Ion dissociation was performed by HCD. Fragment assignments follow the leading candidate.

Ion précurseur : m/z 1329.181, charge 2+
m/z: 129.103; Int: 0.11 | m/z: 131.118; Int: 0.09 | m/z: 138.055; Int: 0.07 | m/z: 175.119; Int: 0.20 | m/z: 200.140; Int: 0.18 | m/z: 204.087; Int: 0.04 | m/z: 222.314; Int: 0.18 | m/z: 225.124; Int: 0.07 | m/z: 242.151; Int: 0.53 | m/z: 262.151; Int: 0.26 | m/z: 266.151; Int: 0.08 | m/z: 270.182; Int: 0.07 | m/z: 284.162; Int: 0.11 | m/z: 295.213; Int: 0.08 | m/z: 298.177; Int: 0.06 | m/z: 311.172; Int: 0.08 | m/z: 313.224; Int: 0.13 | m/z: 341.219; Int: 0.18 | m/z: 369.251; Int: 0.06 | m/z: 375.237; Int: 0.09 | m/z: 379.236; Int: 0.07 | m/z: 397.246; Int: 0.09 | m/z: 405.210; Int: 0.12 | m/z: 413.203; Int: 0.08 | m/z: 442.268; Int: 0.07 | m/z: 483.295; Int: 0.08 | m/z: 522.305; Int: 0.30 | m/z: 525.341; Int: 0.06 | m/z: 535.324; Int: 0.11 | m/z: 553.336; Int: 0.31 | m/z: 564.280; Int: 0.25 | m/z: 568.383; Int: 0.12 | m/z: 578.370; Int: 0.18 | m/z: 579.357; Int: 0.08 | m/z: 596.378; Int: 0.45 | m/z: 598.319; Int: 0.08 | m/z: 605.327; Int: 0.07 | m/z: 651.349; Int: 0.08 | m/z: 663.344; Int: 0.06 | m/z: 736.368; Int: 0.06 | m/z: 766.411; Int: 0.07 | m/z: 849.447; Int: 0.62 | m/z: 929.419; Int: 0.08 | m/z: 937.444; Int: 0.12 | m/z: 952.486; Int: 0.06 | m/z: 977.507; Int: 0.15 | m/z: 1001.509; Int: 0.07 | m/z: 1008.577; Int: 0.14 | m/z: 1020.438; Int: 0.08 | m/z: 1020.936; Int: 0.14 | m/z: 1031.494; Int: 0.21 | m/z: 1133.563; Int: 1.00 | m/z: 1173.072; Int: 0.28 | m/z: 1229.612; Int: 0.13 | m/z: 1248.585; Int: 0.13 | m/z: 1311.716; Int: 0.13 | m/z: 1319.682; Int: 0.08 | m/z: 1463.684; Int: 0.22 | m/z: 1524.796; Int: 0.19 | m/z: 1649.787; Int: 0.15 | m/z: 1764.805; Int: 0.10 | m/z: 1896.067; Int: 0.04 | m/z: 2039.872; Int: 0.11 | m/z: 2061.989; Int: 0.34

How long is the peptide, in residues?
Residue count: 25.

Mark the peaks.
y1+ (175.119), y3+ (405.210), y5+ (605.327), y6+ (736.368), y8+ (937.444), y10+ (1133.563), y11+ (1248.585), y13+ (1463.684), y15+ (1649.787), y16+ (1764.805), y19+ (2061.989), y19++ (1031.494), y22++ (1173.072), y23++ (1229.612), b2+ (200.140), b3+ (313.224), b6+ (596.378), b10+ (1008.577), b15+ (1524.796), b3-H2O+ (295.213), b6-H2O+ (578.370), b6-NH3+ (579.357), b19-H2O++ (952.486), a6+ (568.383), PSV-H2O internal (266.151), PSV internal (284.162), LPS internal (298.177), LPSV internal (397.246), PTVD internal (413.203)

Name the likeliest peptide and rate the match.
- AKLPSVPTVDSVSQDPVSNMSITER	very high